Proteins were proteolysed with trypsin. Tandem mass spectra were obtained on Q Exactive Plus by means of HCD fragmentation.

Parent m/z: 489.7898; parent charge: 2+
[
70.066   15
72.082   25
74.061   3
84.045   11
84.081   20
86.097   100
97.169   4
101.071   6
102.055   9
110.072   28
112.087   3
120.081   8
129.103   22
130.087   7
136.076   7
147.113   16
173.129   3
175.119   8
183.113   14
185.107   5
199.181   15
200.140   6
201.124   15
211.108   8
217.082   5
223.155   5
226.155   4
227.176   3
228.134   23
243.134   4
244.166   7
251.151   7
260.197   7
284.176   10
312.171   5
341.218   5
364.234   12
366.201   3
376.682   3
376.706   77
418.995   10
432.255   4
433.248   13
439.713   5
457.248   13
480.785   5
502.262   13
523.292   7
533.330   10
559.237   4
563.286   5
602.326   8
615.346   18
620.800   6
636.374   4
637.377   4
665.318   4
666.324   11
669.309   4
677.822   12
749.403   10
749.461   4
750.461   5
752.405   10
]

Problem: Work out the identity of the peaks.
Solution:
70.066,imm P
84.081,imm K-17
86.097,imm L/I
110.072,imm H
129.103,y1-18
130.087,y1-17
147.113,y1
199.181,a2
223.155,int(LH-28)
226.155,y2-18
227.176,b2
244.166,y2
251.151,int(LH)
364.234,b3
376.706,y7^2
433.248,y8^2
480.785,prec-18^2
502.262,y5
615.346,y6
752.405,y7

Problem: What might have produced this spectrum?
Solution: LLHLGNSPK
Estimated probability: 99%
Could also be: none found

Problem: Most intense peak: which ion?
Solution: m/z 86.097 is labelled imm L/I, which refers to the immonium ion of leucine or isoleucine.

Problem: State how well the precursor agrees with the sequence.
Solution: The deviation from the calculated m/z of 489.7902 is -0.8 ppm.

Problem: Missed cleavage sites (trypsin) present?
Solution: Zero.